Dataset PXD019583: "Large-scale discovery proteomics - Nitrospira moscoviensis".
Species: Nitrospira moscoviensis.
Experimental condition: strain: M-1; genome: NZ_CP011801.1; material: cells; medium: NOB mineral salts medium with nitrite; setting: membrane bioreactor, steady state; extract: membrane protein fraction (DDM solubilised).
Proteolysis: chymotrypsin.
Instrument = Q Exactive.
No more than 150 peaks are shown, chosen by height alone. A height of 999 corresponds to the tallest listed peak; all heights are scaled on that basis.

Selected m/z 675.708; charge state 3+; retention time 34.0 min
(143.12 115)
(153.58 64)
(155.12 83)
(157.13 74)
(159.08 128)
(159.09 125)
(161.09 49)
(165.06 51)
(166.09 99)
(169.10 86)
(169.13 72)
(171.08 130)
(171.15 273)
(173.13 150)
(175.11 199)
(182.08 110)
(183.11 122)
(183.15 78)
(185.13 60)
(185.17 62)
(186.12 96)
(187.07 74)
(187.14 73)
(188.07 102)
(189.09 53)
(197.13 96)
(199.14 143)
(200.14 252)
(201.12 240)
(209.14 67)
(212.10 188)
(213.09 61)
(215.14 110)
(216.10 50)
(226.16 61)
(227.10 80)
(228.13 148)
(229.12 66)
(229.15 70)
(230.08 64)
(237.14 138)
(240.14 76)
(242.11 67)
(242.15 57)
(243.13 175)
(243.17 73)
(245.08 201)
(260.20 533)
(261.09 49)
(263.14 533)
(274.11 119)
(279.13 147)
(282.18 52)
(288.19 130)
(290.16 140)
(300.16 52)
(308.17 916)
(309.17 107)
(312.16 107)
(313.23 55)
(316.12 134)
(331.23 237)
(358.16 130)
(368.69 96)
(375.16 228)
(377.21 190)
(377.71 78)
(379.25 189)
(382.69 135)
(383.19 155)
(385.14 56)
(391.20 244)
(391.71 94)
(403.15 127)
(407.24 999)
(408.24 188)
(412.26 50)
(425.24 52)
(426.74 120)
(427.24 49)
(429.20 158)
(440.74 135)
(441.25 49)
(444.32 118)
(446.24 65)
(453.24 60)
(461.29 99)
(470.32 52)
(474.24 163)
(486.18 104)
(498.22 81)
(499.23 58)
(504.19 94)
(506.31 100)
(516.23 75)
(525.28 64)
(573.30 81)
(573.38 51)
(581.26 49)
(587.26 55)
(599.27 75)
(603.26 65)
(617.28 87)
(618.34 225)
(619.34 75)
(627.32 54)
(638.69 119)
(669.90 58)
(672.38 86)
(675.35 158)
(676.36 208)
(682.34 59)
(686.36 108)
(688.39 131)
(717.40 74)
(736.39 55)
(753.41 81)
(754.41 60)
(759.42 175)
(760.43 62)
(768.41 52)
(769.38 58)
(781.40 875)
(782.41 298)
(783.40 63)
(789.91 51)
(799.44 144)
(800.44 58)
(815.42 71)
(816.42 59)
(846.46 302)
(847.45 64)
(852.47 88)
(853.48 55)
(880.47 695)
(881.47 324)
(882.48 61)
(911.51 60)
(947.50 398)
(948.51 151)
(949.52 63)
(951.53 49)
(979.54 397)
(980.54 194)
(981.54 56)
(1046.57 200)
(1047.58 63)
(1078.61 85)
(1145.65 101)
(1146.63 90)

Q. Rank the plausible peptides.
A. GIHVPNYVVVTSADELAKL [99%]

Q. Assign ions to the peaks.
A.
m/z 143.12: a2+
m/z 157.13: internal-LA-CO
m/z 159.08: internal-SA
m/z 161.09: internal-TS-CO
m/z 169.13: internal-VP-CO
m/z 171.08: internal-TS-H2O
m/z 171.15: internal-VV-CO
m/z 173.13: internal-VT-CO
m/z 183.11: internal-VT-H2O
m/z 185.13: internal-LA
m/z 187.07: internal-AD
m/z 189.09: internal-TS
m/z 197.13: internal-VP
m/z 199.14: internal-VV
m/z 200.14: internal-AK
m/z 201.12: internal-VT
m/z 209.14: internal-HV-CO
m/z 212.10: internal-PN
m/z 215.14: internal-EL-CO
m/z 237.14: internal-HV
m/z 243.13: internal-EL
m/z 243.17: y2-NH3+
m/z 245.08: internal-DE
m/z 260.20: y2+
m/z 263.14: internal-YV
m/z 274.11: internal-SAD
m/z 290.16: b3-H2O+
m/z 308.17: b3+
m/z 309.17: b3+ isotope
m/z 313.23: y3-H2O+
m/z 316.12: internal-ADE
m/z 331.23: y3+
m/z 358.16: internal-DEL
m/z 375.16: internal-PNY
m/z 379.25: a4+
m/z 382.69: b7-NH3++
m/z 391.20: b7++
m/z 391.71: b7++ isotope
m/z 403.15: internal-SADE
m/z 407.24: b4+
m/z 408.24: b4+ isotope
m/z 429.20: internal-ADEL
m/z 440.74: b8++
m/z 444.32: y4+
m/z 474.24: internal-VPNY
m/z 618.34: b6+
m/z 619.34: b6+ isotope
m/z 688.39: y6+
m/z 753.41: a7+
m/z 754.41: a7+ isotope
m/z 759.42: y7+
m/z 760.43: y7+ isotope
m/z 781.40: b7+
m/z 782.41: b7+ isotope
m/z 783.40: b7+ 2nd isotope
m/z 846.46: y8+
m/z 847.45: y8+ isotope
m/z 852.47: a8+
m/z 880.47: b8+
m/z 881.47: b8+ isotope
m/z 882.48: b8+ 2nd isotope
m/z 947.50: y9+
m/z 948.51: y9+ isotope
m/z 949.52: y9+ 2nd isotope
m/z 979.54: b9+
m/z 980.54: b9+ isotope
m/z 981.54: b9+ 2nd isotope
m/z 1046.57: y10+
m/z 1078.61: b10+
m/z 1145.65: y11+